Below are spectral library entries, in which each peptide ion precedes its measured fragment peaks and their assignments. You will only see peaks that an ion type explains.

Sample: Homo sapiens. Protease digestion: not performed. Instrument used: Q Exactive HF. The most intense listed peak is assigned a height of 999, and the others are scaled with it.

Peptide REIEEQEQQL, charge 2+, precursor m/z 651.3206
101.07; 253 Imm-Q | 102.06; 199 Imm-E | 132.10; 87 y1 | 240.10; 399 int(EQ-H2O) | 242.15; 416 y2-H2O | 243.13; 371 y2-NH3 | 257.12; 129 int(QQ) | 258.11; 141 int(EQ) | 260.16; 174 y2 | 286.15; 68 b2 |
370.21; 119 y3-H2O | 399.24; 283 b3 | 528.28; 357 b4 | 657.32; 588 b5 | 757.39; 99 a6 | 785.38; 915 b6 | 886.43; 163 a7 | 914.42; 999 b7 | 1014.49; 159 a8 | 1042.48; 992 b8 |
1170.54; 68 b9
Reliability: 99%